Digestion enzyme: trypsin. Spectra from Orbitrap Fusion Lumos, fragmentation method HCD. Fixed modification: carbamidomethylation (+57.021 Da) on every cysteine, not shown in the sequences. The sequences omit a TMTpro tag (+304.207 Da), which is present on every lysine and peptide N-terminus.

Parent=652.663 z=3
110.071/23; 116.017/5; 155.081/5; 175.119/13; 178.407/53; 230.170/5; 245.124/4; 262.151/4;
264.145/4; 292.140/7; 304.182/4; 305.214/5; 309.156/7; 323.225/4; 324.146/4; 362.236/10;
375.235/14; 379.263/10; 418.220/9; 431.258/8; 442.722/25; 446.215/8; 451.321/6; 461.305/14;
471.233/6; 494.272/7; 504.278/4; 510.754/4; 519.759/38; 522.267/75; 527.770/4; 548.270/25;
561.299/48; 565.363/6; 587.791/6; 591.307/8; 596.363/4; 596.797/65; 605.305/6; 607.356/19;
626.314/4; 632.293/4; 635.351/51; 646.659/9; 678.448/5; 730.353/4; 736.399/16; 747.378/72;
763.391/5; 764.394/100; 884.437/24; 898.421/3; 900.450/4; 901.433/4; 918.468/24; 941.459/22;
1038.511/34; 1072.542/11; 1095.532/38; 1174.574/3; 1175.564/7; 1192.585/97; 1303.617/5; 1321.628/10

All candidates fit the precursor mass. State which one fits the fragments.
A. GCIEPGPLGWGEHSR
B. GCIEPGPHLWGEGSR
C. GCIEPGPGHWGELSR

Which one? C, GCIEPGPGHWGELSR. Counting the matched b and y ions gives 16 for A, 16 for B and 24 for C.

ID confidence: 0.99
Explained peaks:
175.119  y1
262.151  y2
375.235  y3
504.278  y4
561.299  y5
747.378  y6
884.437  y7
442.722  y7^2+
941.459  y8
471.233  y8^2+
1038.511  y9
519.759  y9^2+
1095.532  y10
548.270  y10^2+
1192.585  y11
596.797  y11^2+
1321.628  y12
362.236  b1
522.267  b2
635.351  b3
764.394  b4
918.468  b6
1072.542  b8
605.305  b9^2+
245.124  y2-NH3
730.353  y6-NH3
510.754  y9-H2O^2+
1174.574  y11-H2O
1175.564  y11-NH3
587.791  y11-H2O^2+
1303.617  y12-H2O
900.450  b6-H2O
494.272  a2
607.356  a3
736.399  a4
646.659  parent-H2O^3+
155.081  int PG
292.140  int PGH
309.156  int PGPG
324.146  int HW
446.215  int PGPGH
632.293  int PGPGHW
110.071  imm(H)
305.214  cleaved tag